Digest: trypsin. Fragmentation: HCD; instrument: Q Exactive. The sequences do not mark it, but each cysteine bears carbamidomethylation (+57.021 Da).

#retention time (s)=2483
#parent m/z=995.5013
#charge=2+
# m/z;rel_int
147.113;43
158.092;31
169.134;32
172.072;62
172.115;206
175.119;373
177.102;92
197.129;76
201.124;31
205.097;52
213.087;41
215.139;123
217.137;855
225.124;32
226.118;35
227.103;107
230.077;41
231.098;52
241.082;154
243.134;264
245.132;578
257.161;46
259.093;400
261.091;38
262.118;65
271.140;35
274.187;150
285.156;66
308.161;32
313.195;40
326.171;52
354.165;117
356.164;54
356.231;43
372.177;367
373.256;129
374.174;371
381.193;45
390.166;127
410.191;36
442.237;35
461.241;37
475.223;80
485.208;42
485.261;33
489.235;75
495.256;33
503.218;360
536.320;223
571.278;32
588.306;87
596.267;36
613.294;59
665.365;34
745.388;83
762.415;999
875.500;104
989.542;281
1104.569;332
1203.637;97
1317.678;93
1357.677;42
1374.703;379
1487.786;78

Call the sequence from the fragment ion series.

The precursor is at m/z 995.5013, its charge is 2+, and its neutral mass is 1988.988 Da.

y ions, from the C-terminus, starting at water plus a proton (19.018):
y1 175.119: +156.101 = R
y2 274.187: +99.068 = V
y3 373.256: +99.069 = V
y4 536.320: +163.064 = Y
y5 665.365: +129.045 = E
y6 762.415: +97.050 = P
y7 875.500: +113.085 = L/I
y8 989.542: +114.042 = N
y9 1104.569: +115.027 = D
y10 1203.637: +99.068 = V
y11 1317.678: +114.041 = N
y12 1374.703: +57.025 = G
y13 1487.786: +113.083 = L/I
The gap from the last y ion to the whole peptide (MH+) is 502.21, which corresponds to a gap, not read here

b ladder (N-terminus first), start = proton (1.007):
b2 245.132: +244.125 = a gap consistent with F + P, or L/I + M
b3 374.174: +129.042 = E
b4 503.218: +129.044 = E

That gives [244.125]EELGNVDNLPEYVVR; these steps do not settle the rest. Read L as L or I.

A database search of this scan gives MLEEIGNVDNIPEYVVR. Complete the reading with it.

244.125 Da is ML, whose residues add up to 244.125.
The whole peptide comes to 1988.988 Da, against 1988.988 measured.

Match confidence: 99%
Fragment matches: 158.092: y1-NH3, 172.072: int GN, 175.119: y1, 215.139: int LE-CO, 217.137: a2, 225.124: int LE-H2O, 227.103: int PE, 230.077: int DN, 231.098: int EE-CO, 241.082: int EE-H2O, 243.134: int LE, 245.132: b2, 257.161: y2-NH3, 259.093: int EE, 271.140: int GNV, 274.187: y2, 285.156: int IGN, 354.165: int LEE-H2O, 356.164: b3-H2O, 356.231: y3-NH3, 372.177: int LEE, 373.256: y3, 374.174: b3, 390.166: int PEY, 475.223: a4, 485.208: b4-H2O, 485.261: int LEEI, 489.235: int PEYV, 503.218: b4, 536.320: y4, 588.306: int PEYVV, 665.365: y5, 745.388: y6-NH3, 762.415: y6, 875.500: y7, 989.542: y8, 1104.569: y9, 1203.637: y10, 1317.678: y11, 1357.677: y12-NH3, 1374.703: y12, 1487.786: y13